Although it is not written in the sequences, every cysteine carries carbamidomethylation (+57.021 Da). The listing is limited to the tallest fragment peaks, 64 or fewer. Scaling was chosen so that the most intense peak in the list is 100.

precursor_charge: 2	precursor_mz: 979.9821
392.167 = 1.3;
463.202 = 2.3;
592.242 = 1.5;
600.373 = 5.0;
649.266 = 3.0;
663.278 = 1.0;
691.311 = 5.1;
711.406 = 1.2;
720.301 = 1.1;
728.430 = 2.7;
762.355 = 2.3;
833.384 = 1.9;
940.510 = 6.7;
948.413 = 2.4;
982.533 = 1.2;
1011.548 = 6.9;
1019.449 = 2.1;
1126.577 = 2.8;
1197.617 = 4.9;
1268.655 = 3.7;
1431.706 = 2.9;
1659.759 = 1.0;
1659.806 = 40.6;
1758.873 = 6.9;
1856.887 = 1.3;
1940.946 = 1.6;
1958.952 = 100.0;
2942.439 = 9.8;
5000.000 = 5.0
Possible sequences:
  AEVPMYAADAPDQPKVEK	confident, 99%
Chemical formula: C86H135N21O29S; Explained intensity: 90%; Backbone bonds with an ion: 10 of 17; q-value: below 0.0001; Neutral mass: 1957.950 Da
Peak annotations: 392.167: internal-PMY; 463.202: internal-PMYA; 600.373: y5; 649.266: internal-PMYAAD; 691.311: b6; 711.406: y6-NH3; 728.430: y6; 762.355: b7; 833.384: b8; 940.510: y8; 948.413: b9; 1011.548: y9; 1019.449: b10; 1126.577: y10; 1197.617: y11; 1268.655: y12; 1431.706: y13; 1659.806: y15; 1758.873: y16; 1958.952: precursor

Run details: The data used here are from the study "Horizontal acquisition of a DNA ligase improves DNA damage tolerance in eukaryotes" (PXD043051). The sample comes from Adineta vaga. Bdelloid rotifer Adineta vaga was exposed to X-ray radiation and its soluble proteome was compared with non-irradiated animals at several times after irradiation. The aim was to find proteins induced by ionizing radiation, such as a horizontally acquired DNA ligase. Conditions of this sample: material: whole animal soluble protein extract. Enzyme: trypsin. Measured on timsTOF Pro.